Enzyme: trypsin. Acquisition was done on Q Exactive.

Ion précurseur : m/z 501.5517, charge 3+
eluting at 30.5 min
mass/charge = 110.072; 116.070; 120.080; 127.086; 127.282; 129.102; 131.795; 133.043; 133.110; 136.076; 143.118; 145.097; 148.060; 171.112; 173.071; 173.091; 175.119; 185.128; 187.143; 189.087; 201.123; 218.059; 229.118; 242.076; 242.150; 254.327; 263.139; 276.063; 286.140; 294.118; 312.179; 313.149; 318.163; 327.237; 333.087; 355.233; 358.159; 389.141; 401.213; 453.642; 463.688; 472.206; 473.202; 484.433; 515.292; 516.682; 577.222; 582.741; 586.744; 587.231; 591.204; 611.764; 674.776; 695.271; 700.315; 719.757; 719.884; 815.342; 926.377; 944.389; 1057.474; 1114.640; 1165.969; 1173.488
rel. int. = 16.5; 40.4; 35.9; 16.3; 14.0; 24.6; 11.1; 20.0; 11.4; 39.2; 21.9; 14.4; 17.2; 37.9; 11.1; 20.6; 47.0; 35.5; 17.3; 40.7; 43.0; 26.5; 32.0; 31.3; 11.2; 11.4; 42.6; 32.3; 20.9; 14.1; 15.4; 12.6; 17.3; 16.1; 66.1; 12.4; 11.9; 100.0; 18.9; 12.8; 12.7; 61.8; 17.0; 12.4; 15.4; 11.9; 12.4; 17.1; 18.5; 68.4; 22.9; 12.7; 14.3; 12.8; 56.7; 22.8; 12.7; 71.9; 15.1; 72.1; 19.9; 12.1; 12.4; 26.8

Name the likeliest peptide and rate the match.
1) IGC[Carbamidomethyl]DLEDIDC[Carbamidomethyl]HR | 0.99

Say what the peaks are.
mz,ion
175.12,y1
312.18,y2
472.21,y3
587.23,y4
294.12,y4^2+
700.32,y5
815.34,y6
944.39,y7
1057.47,y8
586.74,y9^2+
695.27,y11^2+
171.11,b2
926.38,y7-H2O
463.69,y7-H2O^2+
143.12,a2
333.09,internal-GC[Carbamidomethyl]D
358.16,internal-DLE
110.07,imm. H
133.04,imm. C(cam)

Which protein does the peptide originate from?
Crystal protein (cryS, P21837), residues 265 to 276.

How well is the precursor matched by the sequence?
That is an error of +2.9 ppm, since the calculated m/z is 501.5503.

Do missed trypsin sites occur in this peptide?
No missed sites.